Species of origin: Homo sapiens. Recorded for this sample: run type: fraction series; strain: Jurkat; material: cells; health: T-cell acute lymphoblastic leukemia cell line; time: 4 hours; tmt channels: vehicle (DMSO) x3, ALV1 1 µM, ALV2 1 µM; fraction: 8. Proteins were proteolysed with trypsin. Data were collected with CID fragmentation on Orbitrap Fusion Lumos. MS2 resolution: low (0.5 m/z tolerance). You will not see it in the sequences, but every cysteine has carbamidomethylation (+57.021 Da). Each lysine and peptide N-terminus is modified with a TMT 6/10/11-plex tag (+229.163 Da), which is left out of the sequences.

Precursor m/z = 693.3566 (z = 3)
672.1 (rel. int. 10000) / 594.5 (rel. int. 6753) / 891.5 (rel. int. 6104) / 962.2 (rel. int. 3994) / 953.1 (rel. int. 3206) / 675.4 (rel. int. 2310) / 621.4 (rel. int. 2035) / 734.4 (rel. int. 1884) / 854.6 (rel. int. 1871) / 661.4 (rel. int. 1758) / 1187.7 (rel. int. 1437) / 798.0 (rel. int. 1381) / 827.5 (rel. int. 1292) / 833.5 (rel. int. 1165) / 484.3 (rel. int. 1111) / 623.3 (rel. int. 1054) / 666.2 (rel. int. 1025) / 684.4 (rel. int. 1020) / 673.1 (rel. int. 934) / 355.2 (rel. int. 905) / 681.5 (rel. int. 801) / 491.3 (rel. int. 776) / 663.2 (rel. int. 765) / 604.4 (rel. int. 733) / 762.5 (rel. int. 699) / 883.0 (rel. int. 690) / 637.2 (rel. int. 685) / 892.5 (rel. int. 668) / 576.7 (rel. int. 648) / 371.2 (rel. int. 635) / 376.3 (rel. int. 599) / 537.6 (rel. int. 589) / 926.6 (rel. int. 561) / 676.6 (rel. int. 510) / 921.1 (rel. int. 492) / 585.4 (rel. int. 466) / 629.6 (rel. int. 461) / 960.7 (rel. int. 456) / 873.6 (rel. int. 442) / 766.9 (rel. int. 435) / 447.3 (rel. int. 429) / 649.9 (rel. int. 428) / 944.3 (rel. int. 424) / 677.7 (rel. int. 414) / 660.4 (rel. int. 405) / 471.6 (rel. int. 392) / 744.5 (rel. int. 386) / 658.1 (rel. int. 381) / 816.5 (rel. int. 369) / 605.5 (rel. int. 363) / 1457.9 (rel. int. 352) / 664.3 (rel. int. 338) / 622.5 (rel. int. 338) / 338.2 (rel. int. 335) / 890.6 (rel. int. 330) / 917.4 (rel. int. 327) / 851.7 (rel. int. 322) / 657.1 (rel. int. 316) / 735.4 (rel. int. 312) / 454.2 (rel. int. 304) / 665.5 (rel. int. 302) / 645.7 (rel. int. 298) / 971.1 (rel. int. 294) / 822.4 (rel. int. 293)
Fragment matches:
371.2 → y4
484.3 → y5 +I
621.4 → y6 +H
734.4 → y7 +L
833.5 → y8 +V
1187.7 → y11 +PQE
594.5 → y11(2+)
491.3 → b2 +M[Oxidation]N
604.4 → b3 +L
675.4 → b4 +A
762.5 → b5 +S
891.5 → b6 +E
623.3 → b9(2+) +PQE
1457.9 → b11 +VL
798.0 → b12(2+) +H
854.6 → b13(2+) +I
883.0 → b14(2+) +G
926.6 → b15(2+) +S
962.2 → b16(2+) +A
744.5 → b5-H2O
873.6 → b6-H2O
953.1 → b16-H2O(2+)
605.5 → b3+i
622.5 → y6+i
735.4 → y7+i
892.5 → b6+i
Match: M[Oxidation]NLASEPQEVLHIGSAH
Estimated confidence: 99%
Formula: C86[13C]4H145N24[15N]O29S | Theoretical neutral mass: 2077.0465 Da | Error: +0.7 ppm | Share of listed intensity explained: 57% | Bonds covered: 13 of 16 | Source protein: PDZ and LIM domain protein 1 (PDLIM1, O00151) | Organism: Homo sapiens | Peptide ends: one end was not made by the enzyme | Order taken from the database: M1-N2, P7-E9